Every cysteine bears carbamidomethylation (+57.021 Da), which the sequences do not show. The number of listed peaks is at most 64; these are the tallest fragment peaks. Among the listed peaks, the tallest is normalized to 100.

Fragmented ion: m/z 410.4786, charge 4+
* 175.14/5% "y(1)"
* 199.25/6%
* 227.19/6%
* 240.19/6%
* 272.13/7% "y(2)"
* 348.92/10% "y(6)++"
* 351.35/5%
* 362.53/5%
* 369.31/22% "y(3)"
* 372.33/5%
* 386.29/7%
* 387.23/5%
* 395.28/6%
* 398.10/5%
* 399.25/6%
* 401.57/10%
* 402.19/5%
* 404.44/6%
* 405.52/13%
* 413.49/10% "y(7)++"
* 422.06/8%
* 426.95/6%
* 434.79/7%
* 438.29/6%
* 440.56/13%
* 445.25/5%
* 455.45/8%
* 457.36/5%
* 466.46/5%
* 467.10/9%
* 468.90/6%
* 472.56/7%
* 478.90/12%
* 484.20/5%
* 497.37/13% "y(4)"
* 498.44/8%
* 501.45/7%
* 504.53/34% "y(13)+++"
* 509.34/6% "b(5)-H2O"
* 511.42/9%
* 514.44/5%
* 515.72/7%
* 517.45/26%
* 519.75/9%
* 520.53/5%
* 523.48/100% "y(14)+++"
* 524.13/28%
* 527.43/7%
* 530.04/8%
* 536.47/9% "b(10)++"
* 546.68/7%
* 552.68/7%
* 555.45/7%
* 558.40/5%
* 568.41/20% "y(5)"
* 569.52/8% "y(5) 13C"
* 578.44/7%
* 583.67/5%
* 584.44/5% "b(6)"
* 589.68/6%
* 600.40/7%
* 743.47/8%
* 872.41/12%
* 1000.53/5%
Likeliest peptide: AGLREGTEEKAKPPR
Chance of being right: 99%
Modified residues: none | Elemental formula: C69H119N23O23 | Calculated mass: 1637.8849 Da | Precursor error: +0.2 ppm | Cleavages seen: 10 of 14 | From protein: Band 4.1-like protein 1 isoform X1 (EPB41L1, A0ABM5G606) | Location: 1606-1620 | Protein's organism: Pogona vitticeps | Precursor neutral mass: 1637.885 Da

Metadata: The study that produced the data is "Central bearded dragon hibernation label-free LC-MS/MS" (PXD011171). Sampled organism(s): Pogona vitticeps. For digestion, trypsin was used. Spectra from Orbitrap Fusion Lumos. Fragments were measured at unit resolution, so match them within 0.5 m/z.